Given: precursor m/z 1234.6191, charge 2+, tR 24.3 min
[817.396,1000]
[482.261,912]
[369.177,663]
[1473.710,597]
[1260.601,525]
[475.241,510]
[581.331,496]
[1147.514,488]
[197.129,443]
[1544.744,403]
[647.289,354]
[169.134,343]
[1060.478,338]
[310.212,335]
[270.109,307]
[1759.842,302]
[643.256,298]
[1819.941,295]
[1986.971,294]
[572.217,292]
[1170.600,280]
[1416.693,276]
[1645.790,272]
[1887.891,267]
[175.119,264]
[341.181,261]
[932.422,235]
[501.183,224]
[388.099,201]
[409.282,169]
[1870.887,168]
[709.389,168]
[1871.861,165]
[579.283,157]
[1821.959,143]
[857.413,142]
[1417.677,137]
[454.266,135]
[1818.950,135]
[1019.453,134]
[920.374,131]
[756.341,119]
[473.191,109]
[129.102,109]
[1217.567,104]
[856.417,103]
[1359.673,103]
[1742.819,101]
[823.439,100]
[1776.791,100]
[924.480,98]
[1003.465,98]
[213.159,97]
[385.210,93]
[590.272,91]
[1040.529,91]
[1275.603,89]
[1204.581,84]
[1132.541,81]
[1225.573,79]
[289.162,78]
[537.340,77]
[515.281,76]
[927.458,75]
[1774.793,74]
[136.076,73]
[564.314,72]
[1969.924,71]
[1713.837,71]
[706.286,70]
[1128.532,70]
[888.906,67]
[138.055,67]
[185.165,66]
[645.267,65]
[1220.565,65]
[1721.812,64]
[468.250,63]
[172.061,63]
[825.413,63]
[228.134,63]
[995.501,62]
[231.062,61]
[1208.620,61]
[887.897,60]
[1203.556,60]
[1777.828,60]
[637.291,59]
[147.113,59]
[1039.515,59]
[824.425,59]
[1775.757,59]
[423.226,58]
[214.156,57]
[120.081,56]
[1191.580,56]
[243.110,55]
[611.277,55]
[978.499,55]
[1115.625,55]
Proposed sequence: GDPVIVQNTAGGVLSGADGLGDWNR, 0.90
Mods: none
Molecular formula: C105H166N32O37
Calculated mass: 2467.2092 Da
Explained intensity: 67%
Bonds covered: 21 of 24
Measured neutral mass: 2467.224 Da
Order not shown by the fragments: G1-P3, G19-L20
Identified fragments:
  169.13 internal PV-CO
  175.12 y(1)
  185.17 internal VI-CO
  197.13 internal PV
  213.16 internal VI
  228.13 internal VQ
  243.11 internal QN
  270.11 b(3)
  289.16 y(2)
  310.21 internal PVI
  341.18 a(4)
  369.18 b(4)
  409.28 internal PVIV
  454.27 a(5)
  475.24 y(3)
  482.26 b(5)
  537.34 internal PVIVQ
  581.33 b(6)
  590.27 y(4)
  647.29 y(5)
  709.39 b(7)
  817.40 y(7)
  823.44 b(8)
  924.48 b(9)
  932.42 y(8)
  978.50 b(10)-NH3
  1003.47 y(9)
  1060.48 y(10)
  1147.51 y(11)
  1208.62 b(13)
  1260.60 y(12)
  1359.67 y(13)
  1416.69 y(14)
  1473.71 y(15)
  1544.74 y(16)
  1645.79 y(17)
  1742.82 y(18)-NH3
  1759.84 y(18)
  1821.96 b(20)
  1870.89 y(19)-NH3
  1887.89 y(19)
  1969.92 y(20)-NH3
  1986.97 y(20)

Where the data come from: Proteolysis was carried out with trypsin. MS/MS on Q Exactive HF, fragmentation by HCD.